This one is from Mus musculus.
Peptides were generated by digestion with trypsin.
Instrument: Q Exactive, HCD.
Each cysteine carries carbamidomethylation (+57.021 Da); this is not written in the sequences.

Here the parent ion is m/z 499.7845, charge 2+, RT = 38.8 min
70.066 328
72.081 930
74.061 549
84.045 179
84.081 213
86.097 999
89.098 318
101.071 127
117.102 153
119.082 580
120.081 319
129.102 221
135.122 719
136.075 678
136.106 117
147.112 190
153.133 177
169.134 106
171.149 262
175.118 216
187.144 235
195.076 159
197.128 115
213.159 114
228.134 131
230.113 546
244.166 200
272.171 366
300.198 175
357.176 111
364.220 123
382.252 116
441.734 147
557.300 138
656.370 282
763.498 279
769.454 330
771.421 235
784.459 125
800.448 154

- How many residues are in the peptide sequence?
  Length: 8 residues.

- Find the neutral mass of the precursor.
  Mass (neutral) 997.554 Da, computed as (m/z − 1.00728) × 2.

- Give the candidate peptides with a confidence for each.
  TQLVEQFK(+6)
Probability: 99%
Also possible: none found

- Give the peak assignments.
  72.081 is imm V, 74.061 is a1, 84.045 is imm E-18, 86.097 is imm L/I, 101.071 is imm Q, 120.081 is imm F, 135.122 is y1-18, 136.106 is y1-17, 153.133 is y1, 230.113 is b2, 300.198 is y2, 357.176 is internal-VEQ, 557.300 is y4, 656.370 is y5, 769.454 is y6

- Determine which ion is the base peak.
  mz=86.097; ion=imm L/I; description=the immonium ion of leucine or isoleucine